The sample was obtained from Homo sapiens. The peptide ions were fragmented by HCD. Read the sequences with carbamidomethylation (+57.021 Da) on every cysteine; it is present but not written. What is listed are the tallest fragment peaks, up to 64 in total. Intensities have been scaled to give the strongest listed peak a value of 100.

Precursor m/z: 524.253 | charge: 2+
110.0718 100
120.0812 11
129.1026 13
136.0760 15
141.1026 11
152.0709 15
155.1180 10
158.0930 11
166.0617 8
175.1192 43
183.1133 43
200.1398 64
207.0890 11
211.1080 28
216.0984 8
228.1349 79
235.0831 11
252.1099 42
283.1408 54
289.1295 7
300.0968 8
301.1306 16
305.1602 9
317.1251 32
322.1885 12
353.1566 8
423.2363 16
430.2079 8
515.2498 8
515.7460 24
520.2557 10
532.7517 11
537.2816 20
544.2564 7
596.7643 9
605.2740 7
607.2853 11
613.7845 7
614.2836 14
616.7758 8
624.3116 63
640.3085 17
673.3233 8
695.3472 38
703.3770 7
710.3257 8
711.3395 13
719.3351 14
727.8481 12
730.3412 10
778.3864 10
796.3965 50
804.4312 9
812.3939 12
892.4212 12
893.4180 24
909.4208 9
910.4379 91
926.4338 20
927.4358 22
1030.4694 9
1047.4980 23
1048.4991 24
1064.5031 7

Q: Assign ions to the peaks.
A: 175.1192 [y1]; 322.1885 [y2]; 423.2363 [y3]; 537.2816 [y4]; 624.3116 [y5]; 695.3472 [y6]; 796.3965 [y7]; 910.4379 [y8]; 252.1099 [b2]; 353.1566 [b3]; 158.0930 [y1-NH3]; 305.1602 [y2-NH3]; 520.2557 [y4-NH3]; 607.2853 [y5-NH3]; 778.3864 [y7-H2O]; 892.4212 [y8-H2O]; 893.4180 [y8-NH3]; 235.0831 [b2-NH3]; 515.2498 [precursor-H2O++]; 1047.4980 [precursor]; 216.0984 [int. NT]; 110.0718 [Imm-H]; 120.0812 [Imm-F]; 1048.4991 [precursor iso1]

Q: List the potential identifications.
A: HNTASNTFR (prob. 0.99)